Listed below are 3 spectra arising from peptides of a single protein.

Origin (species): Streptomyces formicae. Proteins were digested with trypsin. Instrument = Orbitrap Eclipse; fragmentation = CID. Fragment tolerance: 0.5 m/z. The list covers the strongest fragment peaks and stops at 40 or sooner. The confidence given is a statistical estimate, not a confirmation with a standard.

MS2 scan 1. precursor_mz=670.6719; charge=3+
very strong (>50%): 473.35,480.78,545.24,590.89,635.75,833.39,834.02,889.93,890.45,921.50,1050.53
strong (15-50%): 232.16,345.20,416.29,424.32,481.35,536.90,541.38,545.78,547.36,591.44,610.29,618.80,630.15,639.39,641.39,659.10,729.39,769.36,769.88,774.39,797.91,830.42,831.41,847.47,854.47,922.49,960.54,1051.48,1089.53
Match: [+304.2071]-QNWNIEFDDAGAIGR
Est. probability: 99%
Peak labels: 232.16 y2; 345.20 y3; 416.29 y4; 473.35 y5; 547.36 b2; 618.80 b7^2; 639.39 y12^2; 641.39 y7-H2O; 769.36 b10^2; 774.39 y8; 797.91 b11^2; 830.42 b4-NH3; 831.41 b4-NH3+i; 833.39 b12^2; 847.47 b4; 889.93 b13^2; 921.50 y9; 922.49 y9+i; 960.54 b5; 1050.53 y10; 1051.48 y10+i; 1089.53 b6

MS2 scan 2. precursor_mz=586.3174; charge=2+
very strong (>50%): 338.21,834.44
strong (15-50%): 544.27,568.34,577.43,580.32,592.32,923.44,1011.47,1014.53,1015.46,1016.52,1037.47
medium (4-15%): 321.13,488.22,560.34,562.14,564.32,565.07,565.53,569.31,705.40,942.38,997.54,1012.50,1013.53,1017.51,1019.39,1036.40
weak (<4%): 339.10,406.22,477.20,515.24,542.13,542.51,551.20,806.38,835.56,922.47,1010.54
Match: [+304.2071]-TADIEYR
Est. probability: 99%
Peak labels: 321.13 y2-NH3; 338.21 y2; 406.22 b1; 477.20 b2; 564.32 a3; 577.43 precursor-H2O^2; 580.32 y4; 592.32 b3; 705.40 b4; 806.38 a5; 834.44 b5; 835.56 b5+i; 997.54 b6

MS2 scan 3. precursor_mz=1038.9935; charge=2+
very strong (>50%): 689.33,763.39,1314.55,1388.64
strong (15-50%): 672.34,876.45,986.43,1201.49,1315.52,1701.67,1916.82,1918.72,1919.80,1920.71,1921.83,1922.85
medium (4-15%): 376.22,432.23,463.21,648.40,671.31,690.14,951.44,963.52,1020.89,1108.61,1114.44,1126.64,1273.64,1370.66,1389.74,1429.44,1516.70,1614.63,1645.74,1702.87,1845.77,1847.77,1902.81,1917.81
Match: [+304.2071]-ASGQDLSYFDQEAGER
Est. probability: 99%
Peak labels: 376.22 b1; 432.23 y4; 463.21 b2; 648.40 b4; 671.31 y6-H2O; 672.34 y6-NH3; 689.33 y6; 690.14 y6+i; 763.39 b5; 876.45 b6; 951.44 y8; 963.52 b7; 1108.61 b8-H2O; 1114.44 y9; 1126.64 b8; 1201.49 y10; 1273.64 b9; 1314.55 y11; 1315.52 y11+i; 1370.66 b10-H2O; 1388.64 b10; 1389.74 b10+i; 1429.44 y12; 1516.70 b11; 1614.63 y14; 1645.74 b12; 1701.67 y15; 1702.87 y15+i; 1902.81 b15

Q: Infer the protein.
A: Glycine--tRNA ligase (glyQS, A0ABY3WQY6).

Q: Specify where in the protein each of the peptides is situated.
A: TADIEYR (265-271), ASGQDLSYFDQEAGER (299-314), QNWNIEFDDAGAIGR (391-405).

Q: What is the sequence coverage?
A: Sequence coverage: 38/460 residues, 8%.